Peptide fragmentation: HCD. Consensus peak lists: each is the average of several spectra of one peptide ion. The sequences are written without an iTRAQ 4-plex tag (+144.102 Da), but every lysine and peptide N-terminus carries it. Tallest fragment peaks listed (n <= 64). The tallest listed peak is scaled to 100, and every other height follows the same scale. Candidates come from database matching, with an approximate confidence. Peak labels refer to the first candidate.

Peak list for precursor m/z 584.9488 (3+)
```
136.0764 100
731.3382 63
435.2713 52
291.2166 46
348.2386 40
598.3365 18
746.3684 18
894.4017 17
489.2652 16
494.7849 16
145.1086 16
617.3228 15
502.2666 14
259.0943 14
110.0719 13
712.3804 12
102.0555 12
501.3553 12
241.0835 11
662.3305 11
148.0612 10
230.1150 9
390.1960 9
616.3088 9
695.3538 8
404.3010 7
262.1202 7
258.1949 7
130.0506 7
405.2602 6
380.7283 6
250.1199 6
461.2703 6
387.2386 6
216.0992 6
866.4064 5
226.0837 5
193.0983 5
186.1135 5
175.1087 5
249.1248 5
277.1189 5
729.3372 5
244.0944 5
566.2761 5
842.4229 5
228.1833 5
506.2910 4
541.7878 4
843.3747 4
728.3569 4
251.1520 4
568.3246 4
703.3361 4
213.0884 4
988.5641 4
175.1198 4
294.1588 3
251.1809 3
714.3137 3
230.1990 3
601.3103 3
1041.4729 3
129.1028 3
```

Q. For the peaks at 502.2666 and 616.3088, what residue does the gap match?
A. That is a gap of 114.0422, so it matches asparagine (N) (residue mass 114.0429).

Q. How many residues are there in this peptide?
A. 12 residues in total.

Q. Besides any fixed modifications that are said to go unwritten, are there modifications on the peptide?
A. None.

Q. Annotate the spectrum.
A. 102.0555 = imm E, 136.0764 = imm Y, 145.1086 = tag ion, 230.1990 = a1, 258.1949 = b1, 262.1202 = int FN, 291.2166 = y1, 348.2386 = y2, 387.2386 = b2, 435.2713 = y3, 502.2666 = b3, 598.3365 = y4, 616.3088 = b4, 695.3538 = y5-NH3, 703.3361 = a5, 712.3804 = y5, 714.3137 = b5-NH3, 731.3382 = b5, 842.4229 = y6-NH3, 866.4064 = a6, 894.4017 = b6, 1041.4729 = b7

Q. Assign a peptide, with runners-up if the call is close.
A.
1. LEDNDYFNYSGK, probability 0.99